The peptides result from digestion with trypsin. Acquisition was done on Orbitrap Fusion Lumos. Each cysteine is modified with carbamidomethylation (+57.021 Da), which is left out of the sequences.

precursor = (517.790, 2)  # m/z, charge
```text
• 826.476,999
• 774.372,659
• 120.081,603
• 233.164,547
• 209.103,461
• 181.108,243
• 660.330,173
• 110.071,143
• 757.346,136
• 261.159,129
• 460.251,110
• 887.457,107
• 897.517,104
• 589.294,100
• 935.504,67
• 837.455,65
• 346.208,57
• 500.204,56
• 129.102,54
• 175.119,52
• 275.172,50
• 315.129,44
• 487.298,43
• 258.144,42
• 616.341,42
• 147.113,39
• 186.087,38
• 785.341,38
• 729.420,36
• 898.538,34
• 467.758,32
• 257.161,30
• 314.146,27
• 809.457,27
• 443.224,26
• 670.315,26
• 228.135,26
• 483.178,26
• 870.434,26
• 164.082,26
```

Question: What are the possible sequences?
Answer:
1. HAPIEQLAR: very high

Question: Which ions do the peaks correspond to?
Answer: 175.119 = y(1), 487.298 = y(4), 616.341 = y(5), 729.420 = y(6), 826.476 = y(7), 897.517 = y(8), 209.103 = b(2), 809.457 = y(7)-NH3, 181.108 = a(2), 110.071 = immonium H

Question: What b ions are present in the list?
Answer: b2.